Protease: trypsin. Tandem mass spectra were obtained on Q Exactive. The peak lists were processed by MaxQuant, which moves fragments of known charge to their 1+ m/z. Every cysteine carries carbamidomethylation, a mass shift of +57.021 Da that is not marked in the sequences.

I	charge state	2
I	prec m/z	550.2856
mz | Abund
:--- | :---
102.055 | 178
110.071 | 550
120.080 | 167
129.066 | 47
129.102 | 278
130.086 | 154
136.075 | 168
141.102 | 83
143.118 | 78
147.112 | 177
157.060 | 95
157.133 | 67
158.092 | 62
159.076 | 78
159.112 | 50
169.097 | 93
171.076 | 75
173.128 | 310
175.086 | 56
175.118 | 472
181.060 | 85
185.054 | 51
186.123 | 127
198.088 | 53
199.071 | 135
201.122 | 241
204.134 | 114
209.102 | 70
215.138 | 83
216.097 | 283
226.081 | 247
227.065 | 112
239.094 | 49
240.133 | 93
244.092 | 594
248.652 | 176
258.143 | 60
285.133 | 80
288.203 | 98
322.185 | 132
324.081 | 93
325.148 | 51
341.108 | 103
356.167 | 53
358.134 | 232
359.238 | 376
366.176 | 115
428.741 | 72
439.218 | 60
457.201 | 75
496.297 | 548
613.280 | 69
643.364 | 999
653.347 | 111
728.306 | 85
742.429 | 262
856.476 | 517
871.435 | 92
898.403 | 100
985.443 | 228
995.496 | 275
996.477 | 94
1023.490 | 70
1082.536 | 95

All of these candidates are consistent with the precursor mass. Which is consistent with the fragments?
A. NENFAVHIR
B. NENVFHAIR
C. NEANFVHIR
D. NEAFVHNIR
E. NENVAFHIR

B, namely NENVFHAIR. Tally of matched b and y ions: 7 for A, 13 for B, 5 for C, 5 for D and 10 for E.

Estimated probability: 0.99
Peaks accounted for: imm. E (102.06), imm. H (110.07), imm. F (120.08), y1-NH3+ (158.09), y1+ (175.12), int HA (209.10), a2+ (216.10), b2-H2O+ (226.08), b2-NH3+ (227.07), b2+ (244.09), y4++ (248.65), int FH (285.13), y2+ (288.20), y5++ (322.19), b3-NH3+ (341.11), int FHA (356.17), b3+ (358.13), y3+ (359.24), y7++ (428.74), b4+ (457.20), y4+ (496.30), y5+ (643.36), y6+ (742.43), y7+ (856.48)